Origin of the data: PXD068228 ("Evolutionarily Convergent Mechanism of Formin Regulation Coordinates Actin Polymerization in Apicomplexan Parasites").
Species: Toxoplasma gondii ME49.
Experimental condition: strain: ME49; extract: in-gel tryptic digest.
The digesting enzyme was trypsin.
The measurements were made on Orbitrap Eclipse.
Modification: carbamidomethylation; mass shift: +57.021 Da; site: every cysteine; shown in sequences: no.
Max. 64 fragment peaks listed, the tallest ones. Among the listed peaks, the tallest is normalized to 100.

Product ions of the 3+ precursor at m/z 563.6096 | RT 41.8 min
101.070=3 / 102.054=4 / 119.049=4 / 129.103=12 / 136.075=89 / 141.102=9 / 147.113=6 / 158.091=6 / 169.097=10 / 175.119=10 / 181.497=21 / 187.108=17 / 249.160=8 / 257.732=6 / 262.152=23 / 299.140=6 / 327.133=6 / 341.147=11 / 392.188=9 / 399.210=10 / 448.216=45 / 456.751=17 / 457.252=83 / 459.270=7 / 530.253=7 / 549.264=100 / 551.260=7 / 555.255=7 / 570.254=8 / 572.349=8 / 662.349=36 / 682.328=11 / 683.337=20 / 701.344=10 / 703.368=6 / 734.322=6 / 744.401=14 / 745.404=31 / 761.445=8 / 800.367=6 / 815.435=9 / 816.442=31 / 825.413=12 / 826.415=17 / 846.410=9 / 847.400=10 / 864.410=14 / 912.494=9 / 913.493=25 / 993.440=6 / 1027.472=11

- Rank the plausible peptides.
  1. ESQKDIYYITGESR	high

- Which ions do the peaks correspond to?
  y5 549.264
imm Y 136.075
y4 448.216
y6 662.349
y2 262.152
b6-H2O 683.337
b7 864.410
y7 825.413
b8 1027.472
b6 701.344
y1 175.119
b7-H2O 846.410
b5-H2O 570.254
y1-NH3 158.091
b3-H2O 327.133
a1 102.054
imm Q 101.070
Likely interfering peptide: DVPAGDIGVGAR (2+), giving y5 459.270, y6 572.349, y8 744.401, y9 815.435, y10 912.494